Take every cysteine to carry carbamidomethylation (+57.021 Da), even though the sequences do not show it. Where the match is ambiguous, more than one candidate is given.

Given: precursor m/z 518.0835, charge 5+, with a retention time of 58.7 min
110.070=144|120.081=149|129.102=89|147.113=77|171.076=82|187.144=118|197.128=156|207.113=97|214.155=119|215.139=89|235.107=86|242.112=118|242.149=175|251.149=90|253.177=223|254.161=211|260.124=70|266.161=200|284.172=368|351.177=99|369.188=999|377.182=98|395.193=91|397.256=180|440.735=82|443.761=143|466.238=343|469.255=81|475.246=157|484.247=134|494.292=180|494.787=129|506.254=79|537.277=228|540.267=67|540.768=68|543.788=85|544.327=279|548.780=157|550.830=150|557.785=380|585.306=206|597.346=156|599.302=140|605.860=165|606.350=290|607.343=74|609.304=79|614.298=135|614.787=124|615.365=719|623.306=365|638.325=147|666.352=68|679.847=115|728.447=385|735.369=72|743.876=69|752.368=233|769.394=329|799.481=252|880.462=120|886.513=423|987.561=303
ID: RPDPATNKSFMLQLTSAIAFLHK (high, 99%)
PTMs: none
Calculated monoisotopic mass: 2585.3788 Da
Share of listed intensity explained: 78%
Protein: Serine/threonine-protein kinase 35 (STK35, Q8TDR2)
Position in protein: 331-353
Neutral mass: 2585.381 Da
Residues the ladder does not order: R1-P2
Assigned peaks: 110.070 immonium H, 120.081 immonium F, 129.102 y1-H2O, 147.113 y1, 187.144 internal LT-CO, 197.128 internal LT-H2O, 207.113 internal SF-CO, 214.155 internal LQ-CO, 215.139 internal LT, 235.107 internal SF, 242.112 internal TSA-H2O, 242.149 internal LQ, 251.149 internal LH, 254.161 b2, 260.124 internal TSA, 266.161 y2-H2O, 284.172 y2, 351.177 b3-H2O, 369.188 b3, 397.256 y3, 440.735 b8++, 443.761 y8++, 466.238 b4, 469.255 internal AFLH, 475.246 b9-H2O++, 484.247 b9++, 537.277 b5, 544.327 y4, 548.780 b10-H2O++, 550.830 y10++, 557.785 b10++, 614.298 b11-H2O++, 614.787 b11-NH3++, 615.365 y5, 623.306 b11++, 638.325 b6, 679.847 b12++, 728.447 y6, 735.369 b13-NH3++, 743.876 b13++, 752.368 b7, 799.481 y7, 880.462 b8, 886.513 y8, 987.561 y9

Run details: The sample was taken from Homo sapiens. Protein digestion was performed with trypsin. Fragmentation used: HCD.